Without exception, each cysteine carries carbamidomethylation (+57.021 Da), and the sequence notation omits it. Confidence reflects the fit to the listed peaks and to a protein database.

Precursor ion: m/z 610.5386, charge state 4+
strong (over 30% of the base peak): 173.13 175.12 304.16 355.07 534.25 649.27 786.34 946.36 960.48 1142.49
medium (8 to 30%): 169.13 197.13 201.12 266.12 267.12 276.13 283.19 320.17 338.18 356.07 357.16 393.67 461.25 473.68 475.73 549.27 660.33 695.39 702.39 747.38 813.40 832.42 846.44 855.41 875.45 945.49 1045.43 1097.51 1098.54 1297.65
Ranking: {"SIHQIRPSCAFPVCHDTEER": "almost certain"}
Theoretical neutral mass: 2438.1219 Da
Mass error: +1.4 ppm
Matched intensity: 64%
Bond coverage: 10 of 19
Residues the ladder does not order: S1-I2, Q4-F11, T17-E18
Fragment ions: 169.13 int(PV-CO); 173.13 a2; 175.12 y1; 197.13 int(PV); 201.12 b2; 266.12 int(HQ); 304.16 y2; 320.17 b3-H2O; 338.18 b3; 357.16 int(PVC); 393.67 y6++; 473.68 y7++; 534.25 y4; 649.27 y5; 747.38 b13++; 786.34 y6; 946.36 y7; 1045.43 y8; 1142.49 y9; 1297.65 b11

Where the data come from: Sample organism: Homo sapiens. The peptides come from proteins digested with trypsin. Frag. method: HCD.